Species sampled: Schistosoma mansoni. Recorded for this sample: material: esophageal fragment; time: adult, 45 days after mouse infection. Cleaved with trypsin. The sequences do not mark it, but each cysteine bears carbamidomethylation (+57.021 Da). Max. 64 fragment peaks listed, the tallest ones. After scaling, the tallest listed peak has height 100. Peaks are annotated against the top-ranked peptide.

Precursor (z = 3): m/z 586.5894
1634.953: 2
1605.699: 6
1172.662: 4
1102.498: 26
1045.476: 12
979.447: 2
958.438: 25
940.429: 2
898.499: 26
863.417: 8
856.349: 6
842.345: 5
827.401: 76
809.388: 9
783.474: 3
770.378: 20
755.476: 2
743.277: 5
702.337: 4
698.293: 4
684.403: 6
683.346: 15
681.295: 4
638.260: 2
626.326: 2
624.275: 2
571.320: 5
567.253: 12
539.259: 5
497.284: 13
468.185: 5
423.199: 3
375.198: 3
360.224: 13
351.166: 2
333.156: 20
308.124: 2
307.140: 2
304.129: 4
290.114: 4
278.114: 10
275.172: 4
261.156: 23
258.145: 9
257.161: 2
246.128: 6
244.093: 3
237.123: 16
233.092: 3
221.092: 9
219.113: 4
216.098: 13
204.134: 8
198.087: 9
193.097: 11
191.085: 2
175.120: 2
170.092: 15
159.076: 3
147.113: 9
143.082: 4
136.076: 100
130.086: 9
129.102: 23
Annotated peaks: y(1)-18 = 129.102 | y(1)-17 = 130.086 | Y immonium = 136.076 | y(1) = 147.113 | int(GT) = 159.076 | int(YG-28) = 193.097 | b(3)-18 = 198.087 | y(2) = 204.134 | b(3) = 216.098 | int(YG) = 221.092 | y(3) = 261.156 | int(YGG) = 278.114 | int(YGS-18) = 290.114 | int(YGS) = 308.124 | y(4) = 360.224 | int(GEHV) = 423.199 | y(5) = 497.284 | y(13)-18^2+ = 624.275 | y(6) = 626.326 | b(7)-18 = 638.260 | y(15)-18^2+ = 681.295 | y(7) = 683.346 | y(8) = 770.378 | y(9)-18 = 809.388 | y(9) = 827.401 | y(10)-18 = 940.429 | y(10) = 958.438 | y(11) = 1045.476 | y(12) = 1102.498
Peptide: GGTYGGYGSMGSGEHVGGK
Assignment confidence: secure, 99%
Modifications: none; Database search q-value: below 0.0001; Neutral mass: 1756.746 Da; Residues whose order the peaks leave open: G1-T3, Y4-Y7